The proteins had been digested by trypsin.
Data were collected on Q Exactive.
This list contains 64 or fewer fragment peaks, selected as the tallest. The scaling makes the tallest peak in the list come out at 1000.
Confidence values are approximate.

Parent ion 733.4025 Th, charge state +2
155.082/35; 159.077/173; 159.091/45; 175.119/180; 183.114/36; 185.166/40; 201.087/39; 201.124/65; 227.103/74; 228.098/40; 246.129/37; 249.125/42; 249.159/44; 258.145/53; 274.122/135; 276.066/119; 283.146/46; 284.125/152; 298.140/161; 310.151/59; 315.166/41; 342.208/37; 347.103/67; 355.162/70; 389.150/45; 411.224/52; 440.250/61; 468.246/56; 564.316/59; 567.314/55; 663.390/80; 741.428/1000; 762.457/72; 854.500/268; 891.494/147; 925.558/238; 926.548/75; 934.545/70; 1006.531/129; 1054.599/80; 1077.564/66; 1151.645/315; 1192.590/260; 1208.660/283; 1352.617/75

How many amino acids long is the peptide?
Length: 14 residues.

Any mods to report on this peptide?
No modifications to list.

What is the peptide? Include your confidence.
1) SAVGPEALPNEILR - confident

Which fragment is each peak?
741.428 -> y6, 1151.645 -> y10, 1208.660 -> y11, 854.500 -> y7, 925.558 -> y8, 175.119 -> y1, 159.077 -> b2, 298.140 -> internal PEA, 284.125 -> internal GPE, 1054.599 -> y9, 227.103 -> internal PE, 355.162 -> internal GPEA, 567.314 -> y10-H2O++, 258.145 -> b3, 411.224 -> internal PEAL, 315.166 -> b4, 201.087 -> internal EA, 155.082 -> internal GP